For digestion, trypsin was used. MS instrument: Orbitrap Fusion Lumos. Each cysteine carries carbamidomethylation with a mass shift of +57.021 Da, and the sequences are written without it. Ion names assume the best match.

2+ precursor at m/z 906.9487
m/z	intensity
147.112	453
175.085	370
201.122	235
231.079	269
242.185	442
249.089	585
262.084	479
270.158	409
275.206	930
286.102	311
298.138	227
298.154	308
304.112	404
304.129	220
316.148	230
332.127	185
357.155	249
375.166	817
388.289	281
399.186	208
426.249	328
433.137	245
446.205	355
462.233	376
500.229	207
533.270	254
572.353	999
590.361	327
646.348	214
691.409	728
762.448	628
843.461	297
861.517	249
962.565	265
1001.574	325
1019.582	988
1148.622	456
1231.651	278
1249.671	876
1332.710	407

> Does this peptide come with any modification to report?
Yes, it carries oxidation on M5 and oxidation on W13.

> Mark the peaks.
y1 (147.112); y2 (275.206); y3 (388.289); y4 (590.361); y5 (691.409); y6 (762.448); y7 (861.517); y8 (962.565); y9 (1019.582); y10 (1148.622); y11 (1249.671); b2 (201.122); b3 (316.148); y4-H2O (572.353); y9-H2O (1001.574); y11-H2O (1231.651); y12-CH4SO (1332.710); b3-H2O (298.138); b4-H2O (399.186); b5-CH4SO (500.229); internal TM[+15.9949]-H2O (231.079); internal LK (242.185); internal TM[+15.9949] (249.089); internal SDT-H2O (286.102); internal SDT (304.112); internal TW[+15.9949] (304.129); internal ATW[+15.9949]-H2O (357.155); internal ATW[+15.9949] (375.166)

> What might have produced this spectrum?
LSDTM[+15.9949]TEGTVATW[+15.9949]LKK (90%)

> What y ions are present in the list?
y1, y2, y3, y4, y5, y6, y7, y8, y9, y10 and y11.

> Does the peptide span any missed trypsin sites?
Missed cleavage count: 1; located after K15.

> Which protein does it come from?
Dihydrolipoamide acetyltransferase component of pyruvate dehydrogenase complex (Fjoh_1552, A5FJN7), residues 10 to 25.

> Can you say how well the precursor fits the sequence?
The mass error is -8.1 ppm, as the calculated m/z is 906.9560.